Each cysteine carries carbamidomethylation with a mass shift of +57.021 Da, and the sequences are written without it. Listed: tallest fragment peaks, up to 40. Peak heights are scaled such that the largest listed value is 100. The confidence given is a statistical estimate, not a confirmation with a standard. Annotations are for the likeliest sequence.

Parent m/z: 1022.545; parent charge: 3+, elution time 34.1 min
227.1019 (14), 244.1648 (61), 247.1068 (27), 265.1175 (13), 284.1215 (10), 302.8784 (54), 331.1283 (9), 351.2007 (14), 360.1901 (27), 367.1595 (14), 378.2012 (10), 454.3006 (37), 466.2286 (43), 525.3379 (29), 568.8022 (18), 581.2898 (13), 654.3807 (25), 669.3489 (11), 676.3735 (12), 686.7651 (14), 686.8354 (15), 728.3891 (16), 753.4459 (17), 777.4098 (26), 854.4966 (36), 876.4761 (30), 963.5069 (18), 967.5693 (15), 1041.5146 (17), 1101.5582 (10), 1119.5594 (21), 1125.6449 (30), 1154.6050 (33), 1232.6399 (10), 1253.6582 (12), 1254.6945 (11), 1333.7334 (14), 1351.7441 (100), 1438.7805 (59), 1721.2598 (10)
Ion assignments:
mz,ion
227.1019,internal PE
244.1648,y(2)
247.1068,b(2)-H2O
265.1175,b(2)
284.1215,internal PEG
351.2007,internal PPGV
360.1901,b(3)-H2O
378.2012,b(3)
454.3006,y(4)
466.2286,internal PPGVD
525.3379,y(5)
654.3807,y(6)
676.3735,y(13)^2
728.3891,b(7)
753.4459,y(7)
854.4966,y(8)
967.5693,y(9)
1041.5146,b(10)
1125.6449,y(11)
1154.6050,b(11)
1254.6945,y(12)
1333.7334,y(13)-H2O
1351.7441,y(13)
1438.7805,y(14)
Proposed sequence: YTLPPGVDPTLVSSSLSPEGTLTVEAPLPK
ID confidence: high
Chemical formula: C139H225N31O46 | Monoisotopic mass: 3064.6220 Da | Intensity explained: 70% | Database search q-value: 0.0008

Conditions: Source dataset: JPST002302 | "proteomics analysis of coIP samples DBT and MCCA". This one is from Mus musculus. For digestion, trypsin was used. The measurements used Q Exactive as the mass spectrometer and HCD for fragmentation.